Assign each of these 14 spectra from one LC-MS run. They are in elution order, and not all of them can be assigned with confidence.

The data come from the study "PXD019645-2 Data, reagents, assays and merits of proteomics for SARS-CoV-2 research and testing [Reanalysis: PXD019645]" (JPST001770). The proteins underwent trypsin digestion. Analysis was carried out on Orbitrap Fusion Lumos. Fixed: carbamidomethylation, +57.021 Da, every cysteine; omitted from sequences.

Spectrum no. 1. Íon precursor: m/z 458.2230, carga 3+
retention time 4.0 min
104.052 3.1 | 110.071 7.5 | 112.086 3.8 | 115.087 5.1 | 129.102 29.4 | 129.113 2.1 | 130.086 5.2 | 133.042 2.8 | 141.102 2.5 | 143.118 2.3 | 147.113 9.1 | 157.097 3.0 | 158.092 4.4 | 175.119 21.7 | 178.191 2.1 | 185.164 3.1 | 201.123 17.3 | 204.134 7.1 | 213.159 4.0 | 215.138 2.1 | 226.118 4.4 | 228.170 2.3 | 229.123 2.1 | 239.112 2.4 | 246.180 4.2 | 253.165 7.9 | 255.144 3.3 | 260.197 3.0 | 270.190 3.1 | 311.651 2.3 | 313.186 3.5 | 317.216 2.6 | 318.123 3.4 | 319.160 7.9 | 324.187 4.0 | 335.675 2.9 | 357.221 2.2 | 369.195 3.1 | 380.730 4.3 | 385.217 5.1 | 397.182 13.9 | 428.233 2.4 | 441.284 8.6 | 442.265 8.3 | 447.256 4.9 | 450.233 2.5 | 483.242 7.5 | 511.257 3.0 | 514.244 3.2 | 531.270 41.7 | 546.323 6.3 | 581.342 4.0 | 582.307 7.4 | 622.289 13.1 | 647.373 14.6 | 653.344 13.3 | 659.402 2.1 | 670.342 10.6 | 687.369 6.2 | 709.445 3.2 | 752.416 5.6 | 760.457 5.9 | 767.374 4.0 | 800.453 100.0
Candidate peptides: unknown
Seems to contain ions of: DIRPVCR (2+, m/z 458.24): y1 (175.119), b3 (385.217), y4 (531.270), b5 (581.342), y5 (687.369), y6 (800.453)

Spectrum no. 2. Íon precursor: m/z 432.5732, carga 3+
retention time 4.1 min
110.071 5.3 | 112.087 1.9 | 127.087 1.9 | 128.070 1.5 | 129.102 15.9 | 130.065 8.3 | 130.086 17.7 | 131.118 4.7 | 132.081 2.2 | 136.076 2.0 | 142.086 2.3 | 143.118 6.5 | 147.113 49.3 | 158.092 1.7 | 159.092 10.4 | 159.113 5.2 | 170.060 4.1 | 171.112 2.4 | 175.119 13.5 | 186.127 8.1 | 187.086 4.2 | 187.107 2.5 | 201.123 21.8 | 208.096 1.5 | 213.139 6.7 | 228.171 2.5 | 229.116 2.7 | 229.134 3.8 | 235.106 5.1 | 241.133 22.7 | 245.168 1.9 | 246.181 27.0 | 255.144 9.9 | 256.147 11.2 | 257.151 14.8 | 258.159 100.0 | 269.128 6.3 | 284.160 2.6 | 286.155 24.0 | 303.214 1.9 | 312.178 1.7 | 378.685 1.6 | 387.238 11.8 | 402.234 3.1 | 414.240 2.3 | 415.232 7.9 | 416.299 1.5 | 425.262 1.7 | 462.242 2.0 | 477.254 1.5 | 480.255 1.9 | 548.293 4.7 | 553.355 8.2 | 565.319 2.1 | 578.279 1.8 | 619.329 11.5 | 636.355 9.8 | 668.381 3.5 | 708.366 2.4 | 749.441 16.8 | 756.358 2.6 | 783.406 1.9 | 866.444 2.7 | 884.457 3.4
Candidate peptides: {"RKPMDDHLRK": "80%"}
Peak annotations: imm. H (110.071), imm. R-NH3 (112.087), y1-H2O (129.102), y1-NH3 (130.086), y1 (147.113), b4(2+) (257.151), y2 (303.214), y3 (416.299), y4 (553.355), y5 (668.381), y6 (783.406)

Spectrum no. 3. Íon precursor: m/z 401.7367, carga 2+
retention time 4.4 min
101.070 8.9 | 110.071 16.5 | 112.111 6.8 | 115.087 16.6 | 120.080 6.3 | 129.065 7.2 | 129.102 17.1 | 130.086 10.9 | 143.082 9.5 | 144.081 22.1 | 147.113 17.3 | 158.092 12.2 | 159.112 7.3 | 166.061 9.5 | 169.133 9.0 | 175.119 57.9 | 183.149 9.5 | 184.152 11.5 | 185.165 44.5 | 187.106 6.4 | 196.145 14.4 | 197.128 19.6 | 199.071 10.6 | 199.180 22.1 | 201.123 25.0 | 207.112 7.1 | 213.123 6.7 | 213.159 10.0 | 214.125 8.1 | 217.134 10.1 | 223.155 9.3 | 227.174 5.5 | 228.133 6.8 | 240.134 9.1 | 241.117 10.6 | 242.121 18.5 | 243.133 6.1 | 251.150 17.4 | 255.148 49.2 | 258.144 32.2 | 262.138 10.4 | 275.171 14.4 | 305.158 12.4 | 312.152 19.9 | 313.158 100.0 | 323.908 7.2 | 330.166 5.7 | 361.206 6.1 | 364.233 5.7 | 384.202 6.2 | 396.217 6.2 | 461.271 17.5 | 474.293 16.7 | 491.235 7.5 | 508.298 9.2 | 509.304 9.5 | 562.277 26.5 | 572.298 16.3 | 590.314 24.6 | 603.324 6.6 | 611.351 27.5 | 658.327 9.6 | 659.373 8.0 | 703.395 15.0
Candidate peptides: {"VLESVQK": "85%"}
Intensity explained: 26%; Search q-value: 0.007
Peak annotations: imm. Q (101.070), y1-H2O (129.102), y1-NH3 (130.086), y1 (147.113), a2 (185.165), b2 (213.159), y2-NH3 (258.144), y2 (275.171), internal-LES-H2O (312.152), internal-LES (330.166), y4 (461.271), y5-H2O (572.298), y5 (590.314), y6 (703.395)

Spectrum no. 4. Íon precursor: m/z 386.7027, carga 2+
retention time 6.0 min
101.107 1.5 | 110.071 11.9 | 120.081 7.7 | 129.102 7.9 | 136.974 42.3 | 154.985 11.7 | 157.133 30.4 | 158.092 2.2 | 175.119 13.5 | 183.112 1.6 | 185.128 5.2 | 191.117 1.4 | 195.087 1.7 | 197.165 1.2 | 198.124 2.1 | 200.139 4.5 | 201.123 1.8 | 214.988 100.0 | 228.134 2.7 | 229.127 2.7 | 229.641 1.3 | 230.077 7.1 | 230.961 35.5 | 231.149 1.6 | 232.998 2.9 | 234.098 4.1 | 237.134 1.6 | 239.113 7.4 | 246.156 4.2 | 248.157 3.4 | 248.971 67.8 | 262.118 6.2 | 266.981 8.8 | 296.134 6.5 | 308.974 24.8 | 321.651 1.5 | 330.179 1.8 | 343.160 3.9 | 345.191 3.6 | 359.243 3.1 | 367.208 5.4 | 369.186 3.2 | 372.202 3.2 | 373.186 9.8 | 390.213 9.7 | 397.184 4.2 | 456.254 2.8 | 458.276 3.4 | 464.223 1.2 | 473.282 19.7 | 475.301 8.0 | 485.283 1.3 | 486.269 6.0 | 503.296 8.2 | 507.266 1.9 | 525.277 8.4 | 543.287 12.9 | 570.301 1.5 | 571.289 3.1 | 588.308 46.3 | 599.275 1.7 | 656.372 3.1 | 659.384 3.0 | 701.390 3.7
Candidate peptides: unidentified

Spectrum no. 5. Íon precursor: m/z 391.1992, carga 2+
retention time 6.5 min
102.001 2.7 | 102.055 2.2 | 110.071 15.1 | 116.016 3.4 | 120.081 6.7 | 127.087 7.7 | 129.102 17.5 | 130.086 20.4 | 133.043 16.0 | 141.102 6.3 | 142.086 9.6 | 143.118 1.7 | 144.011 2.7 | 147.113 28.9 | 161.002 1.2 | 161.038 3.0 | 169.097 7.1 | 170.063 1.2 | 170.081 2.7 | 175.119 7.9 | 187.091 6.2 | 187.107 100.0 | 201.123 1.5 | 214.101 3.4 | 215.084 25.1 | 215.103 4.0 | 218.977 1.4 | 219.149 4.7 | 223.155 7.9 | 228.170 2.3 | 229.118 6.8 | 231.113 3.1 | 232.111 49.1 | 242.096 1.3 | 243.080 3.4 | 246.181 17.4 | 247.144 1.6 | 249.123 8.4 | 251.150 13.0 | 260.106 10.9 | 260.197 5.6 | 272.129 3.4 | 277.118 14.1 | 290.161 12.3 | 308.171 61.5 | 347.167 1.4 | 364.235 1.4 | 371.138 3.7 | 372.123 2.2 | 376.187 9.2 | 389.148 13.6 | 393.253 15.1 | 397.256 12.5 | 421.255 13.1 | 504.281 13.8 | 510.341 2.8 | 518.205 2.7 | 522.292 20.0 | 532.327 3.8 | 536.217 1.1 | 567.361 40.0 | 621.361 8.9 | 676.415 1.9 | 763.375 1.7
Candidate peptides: no confident match

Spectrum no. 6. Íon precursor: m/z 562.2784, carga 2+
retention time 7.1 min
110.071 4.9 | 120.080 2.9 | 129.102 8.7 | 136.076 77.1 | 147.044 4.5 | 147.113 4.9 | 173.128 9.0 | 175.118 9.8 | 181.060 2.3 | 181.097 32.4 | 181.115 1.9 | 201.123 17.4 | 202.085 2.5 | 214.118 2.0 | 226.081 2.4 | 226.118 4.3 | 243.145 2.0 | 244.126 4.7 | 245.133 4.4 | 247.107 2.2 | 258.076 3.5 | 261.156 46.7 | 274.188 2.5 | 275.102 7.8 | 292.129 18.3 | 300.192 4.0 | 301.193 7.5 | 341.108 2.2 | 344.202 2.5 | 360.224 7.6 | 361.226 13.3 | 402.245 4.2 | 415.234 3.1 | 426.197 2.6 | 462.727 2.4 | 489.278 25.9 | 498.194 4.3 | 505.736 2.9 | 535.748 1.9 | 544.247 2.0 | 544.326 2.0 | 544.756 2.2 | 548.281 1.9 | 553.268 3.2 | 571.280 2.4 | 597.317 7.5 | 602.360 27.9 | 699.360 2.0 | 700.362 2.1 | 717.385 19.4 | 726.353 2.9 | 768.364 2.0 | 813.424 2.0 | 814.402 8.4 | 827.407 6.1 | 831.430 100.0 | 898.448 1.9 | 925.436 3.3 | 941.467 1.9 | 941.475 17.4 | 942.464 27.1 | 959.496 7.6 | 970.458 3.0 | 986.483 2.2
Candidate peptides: no reliable match

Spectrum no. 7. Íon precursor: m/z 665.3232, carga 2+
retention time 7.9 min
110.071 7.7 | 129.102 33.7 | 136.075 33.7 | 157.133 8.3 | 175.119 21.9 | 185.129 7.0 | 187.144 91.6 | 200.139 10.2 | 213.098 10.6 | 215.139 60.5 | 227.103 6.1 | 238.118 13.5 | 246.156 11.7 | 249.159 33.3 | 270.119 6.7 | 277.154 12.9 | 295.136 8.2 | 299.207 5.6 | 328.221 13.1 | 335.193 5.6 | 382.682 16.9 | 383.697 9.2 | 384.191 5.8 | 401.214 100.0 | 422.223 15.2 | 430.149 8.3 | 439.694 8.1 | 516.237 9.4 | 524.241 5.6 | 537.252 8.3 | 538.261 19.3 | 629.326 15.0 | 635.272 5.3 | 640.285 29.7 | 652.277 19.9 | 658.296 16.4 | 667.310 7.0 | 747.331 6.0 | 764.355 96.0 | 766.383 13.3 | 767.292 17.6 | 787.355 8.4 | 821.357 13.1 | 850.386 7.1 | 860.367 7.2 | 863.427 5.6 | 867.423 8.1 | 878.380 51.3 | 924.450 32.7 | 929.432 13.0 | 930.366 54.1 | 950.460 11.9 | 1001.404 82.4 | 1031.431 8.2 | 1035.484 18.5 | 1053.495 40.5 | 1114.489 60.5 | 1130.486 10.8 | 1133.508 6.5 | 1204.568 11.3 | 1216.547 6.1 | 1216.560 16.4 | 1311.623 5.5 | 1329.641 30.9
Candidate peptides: {"KQKEGNEDPER": "50%"}
Peak annotations: y1 (175.119), b5-H2O(2+) (277.154), y3-NH3 (384.191), y3 (401.214), y4 (516.237), y9(2+) (537.252), b8 (929.432), p (1329.641)

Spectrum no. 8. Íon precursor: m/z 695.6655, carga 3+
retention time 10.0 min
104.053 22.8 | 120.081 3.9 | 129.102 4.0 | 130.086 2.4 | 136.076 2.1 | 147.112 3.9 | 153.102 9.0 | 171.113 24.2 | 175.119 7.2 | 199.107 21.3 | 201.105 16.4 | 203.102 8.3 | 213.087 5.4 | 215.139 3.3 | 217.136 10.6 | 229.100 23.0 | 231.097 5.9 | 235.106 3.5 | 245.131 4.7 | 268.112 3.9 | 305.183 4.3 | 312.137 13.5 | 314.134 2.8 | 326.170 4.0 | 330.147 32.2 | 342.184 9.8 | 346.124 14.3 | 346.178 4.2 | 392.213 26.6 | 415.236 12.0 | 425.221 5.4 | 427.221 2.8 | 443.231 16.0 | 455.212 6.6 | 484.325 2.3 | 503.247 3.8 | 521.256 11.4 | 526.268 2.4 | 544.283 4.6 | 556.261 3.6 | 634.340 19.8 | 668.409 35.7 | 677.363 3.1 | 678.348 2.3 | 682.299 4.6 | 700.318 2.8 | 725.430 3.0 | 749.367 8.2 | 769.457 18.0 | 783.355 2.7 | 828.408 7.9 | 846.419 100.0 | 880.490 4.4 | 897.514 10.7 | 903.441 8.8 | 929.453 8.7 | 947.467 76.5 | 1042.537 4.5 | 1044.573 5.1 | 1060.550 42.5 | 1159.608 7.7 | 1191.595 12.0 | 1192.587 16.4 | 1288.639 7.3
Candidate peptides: unknown

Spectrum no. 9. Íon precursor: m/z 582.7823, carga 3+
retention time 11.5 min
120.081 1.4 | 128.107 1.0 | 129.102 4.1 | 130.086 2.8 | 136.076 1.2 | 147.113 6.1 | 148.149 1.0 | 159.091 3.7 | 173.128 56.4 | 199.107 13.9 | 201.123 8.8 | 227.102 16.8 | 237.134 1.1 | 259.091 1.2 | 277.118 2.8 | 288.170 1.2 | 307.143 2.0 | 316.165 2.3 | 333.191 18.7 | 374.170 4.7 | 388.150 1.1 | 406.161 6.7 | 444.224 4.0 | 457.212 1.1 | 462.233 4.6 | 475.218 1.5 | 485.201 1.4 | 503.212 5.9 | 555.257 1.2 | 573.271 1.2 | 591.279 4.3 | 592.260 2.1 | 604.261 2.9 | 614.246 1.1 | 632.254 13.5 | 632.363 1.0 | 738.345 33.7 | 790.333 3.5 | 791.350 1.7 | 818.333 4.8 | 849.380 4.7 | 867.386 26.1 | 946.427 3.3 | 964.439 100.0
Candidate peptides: no peptide assigned

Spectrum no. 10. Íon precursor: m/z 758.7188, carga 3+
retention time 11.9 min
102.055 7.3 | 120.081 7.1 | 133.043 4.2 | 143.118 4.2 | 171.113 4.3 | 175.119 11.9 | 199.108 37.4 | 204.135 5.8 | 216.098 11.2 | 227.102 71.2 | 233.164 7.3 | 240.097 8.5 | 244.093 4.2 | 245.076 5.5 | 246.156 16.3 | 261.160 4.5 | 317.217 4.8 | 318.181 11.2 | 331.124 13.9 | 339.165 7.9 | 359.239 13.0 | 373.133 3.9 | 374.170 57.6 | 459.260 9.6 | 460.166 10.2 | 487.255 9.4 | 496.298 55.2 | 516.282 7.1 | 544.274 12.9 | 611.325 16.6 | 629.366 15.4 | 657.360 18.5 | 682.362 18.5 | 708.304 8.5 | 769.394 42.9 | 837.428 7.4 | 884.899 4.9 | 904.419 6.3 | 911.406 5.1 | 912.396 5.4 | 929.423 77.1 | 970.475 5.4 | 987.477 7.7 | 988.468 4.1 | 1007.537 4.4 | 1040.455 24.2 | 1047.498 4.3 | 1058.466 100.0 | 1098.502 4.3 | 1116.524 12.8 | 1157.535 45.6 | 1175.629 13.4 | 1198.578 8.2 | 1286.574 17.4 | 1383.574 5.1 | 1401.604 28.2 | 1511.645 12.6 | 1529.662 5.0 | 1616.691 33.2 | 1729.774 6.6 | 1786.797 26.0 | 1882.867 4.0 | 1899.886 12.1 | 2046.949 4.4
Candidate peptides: unidentified

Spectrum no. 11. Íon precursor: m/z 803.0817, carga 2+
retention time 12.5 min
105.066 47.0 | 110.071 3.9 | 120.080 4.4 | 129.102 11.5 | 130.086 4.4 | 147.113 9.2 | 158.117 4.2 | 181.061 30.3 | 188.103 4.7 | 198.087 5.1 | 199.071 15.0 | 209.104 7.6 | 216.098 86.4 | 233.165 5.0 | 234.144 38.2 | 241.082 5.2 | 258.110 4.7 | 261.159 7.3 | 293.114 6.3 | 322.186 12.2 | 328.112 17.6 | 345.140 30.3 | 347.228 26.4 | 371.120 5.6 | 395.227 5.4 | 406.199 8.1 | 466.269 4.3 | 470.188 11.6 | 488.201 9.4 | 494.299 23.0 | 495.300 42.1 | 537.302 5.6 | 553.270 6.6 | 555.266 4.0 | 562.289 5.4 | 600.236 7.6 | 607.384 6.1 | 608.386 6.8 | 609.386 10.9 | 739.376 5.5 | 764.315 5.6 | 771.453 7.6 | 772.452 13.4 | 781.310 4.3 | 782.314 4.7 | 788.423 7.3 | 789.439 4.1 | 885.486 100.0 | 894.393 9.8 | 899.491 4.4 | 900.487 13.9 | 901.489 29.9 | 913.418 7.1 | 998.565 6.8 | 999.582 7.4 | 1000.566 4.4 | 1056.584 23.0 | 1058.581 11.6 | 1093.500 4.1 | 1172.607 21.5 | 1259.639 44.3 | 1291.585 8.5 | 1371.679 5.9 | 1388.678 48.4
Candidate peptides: no confident match

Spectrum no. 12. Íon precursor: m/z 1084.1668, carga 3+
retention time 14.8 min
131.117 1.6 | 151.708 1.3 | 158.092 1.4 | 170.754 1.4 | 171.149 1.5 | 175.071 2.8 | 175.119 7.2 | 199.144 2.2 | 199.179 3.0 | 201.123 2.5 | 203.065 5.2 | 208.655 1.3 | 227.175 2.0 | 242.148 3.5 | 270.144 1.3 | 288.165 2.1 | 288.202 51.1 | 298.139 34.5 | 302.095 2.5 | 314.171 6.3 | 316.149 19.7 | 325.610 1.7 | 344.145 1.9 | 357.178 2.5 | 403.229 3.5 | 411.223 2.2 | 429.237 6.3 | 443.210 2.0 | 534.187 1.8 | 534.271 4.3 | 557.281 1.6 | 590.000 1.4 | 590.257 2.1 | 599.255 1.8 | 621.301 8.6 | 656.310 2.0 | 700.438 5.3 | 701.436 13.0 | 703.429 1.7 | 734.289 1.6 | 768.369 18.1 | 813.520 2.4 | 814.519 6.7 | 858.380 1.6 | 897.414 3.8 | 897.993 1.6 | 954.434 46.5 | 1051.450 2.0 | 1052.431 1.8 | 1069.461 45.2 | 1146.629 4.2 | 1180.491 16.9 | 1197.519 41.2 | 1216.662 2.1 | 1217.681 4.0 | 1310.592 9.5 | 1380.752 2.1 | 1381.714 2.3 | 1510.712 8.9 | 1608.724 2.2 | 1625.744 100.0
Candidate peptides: no reliable match

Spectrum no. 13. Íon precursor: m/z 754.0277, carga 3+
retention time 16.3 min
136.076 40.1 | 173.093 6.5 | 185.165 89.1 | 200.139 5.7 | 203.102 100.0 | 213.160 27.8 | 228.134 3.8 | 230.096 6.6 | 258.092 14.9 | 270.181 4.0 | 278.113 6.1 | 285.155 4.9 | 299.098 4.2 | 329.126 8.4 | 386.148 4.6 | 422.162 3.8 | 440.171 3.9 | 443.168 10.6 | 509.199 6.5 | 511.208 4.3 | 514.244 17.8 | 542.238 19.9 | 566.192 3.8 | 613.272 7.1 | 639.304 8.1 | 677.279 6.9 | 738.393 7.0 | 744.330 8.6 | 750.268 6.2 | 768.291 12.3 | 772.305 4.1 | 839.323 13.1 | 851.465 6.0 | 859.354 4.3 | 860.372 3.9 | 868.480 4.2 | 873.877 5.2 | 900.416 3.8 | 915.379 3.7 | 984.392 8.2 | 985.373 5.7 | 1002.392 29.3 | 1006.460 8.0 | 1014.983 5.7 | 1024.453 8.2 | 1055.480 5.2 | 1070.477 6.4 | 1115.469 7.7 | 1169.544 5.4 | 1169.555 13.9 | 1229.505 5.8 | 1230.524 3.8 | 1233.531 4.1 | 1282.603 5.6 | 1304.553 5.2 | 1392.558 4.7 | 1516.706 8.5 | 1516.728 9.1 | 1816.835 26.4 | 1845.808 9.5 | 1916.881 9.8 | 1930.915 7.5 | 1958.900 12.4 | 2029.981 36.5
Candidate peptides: no reliable match

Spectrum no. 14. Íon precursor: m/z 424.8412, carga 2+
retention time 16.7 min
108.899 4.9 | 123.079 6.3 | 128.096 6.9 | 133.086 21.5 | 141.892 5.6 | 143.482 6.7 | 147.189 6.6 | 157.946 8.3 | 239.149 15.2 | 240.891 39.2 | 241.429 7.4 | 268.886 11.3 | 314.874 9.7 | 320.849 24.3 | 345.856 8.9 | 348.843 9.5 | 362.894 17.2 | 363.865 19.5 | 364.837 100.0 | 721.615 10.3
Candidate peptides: unknown